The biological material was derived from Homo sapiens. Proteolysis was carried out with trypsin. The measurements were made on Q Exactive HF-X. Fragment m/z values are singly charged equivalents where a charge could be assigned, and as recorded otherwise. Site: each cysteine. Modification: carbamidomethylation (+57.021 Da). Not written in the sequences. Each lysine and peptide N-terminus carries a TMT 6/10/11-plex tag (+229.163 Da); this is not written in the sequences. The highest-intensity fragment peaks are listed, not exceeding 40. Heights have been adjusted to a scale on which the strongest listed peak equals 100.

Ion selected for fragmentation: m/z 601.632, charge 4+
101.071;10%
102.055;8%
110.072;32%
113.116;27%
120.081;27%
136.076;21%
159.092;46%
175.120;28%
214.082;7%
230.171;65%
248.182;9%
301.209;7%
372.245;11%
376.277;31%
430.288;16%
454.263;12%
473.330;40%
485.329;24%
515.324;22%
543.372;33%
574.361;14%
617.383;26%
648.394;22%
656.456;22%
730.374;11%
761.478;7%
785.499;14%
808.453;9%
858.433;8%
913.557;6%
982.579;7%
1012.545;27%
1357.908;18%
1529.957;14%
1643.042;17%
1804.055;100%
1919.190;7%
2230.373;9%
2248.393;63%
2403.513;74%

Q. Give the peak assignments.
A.
175.120	y1 +R
1357.908	y8
1529.957	y10 +GD
1643.042	y11 +L
1919.190	y13 +YI
301.209	b1 +A
372.245	b2 +A
485.329	b3 +L
648.394	b4 +Y
761.478	b5 +I
2403.513	prec
101.071	Imm-Q
136.076	Imm-Y
230.171	whole tag

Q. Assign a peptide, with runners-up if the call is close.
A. AALYILGDKAQLKGVR - 0.99

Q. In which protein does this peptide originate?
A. Myotubularin-related protein 5 (SBF1, O95248), residues 1325 to 1340.

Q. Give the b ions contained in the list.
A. b1, b2, b3, b4 and b5.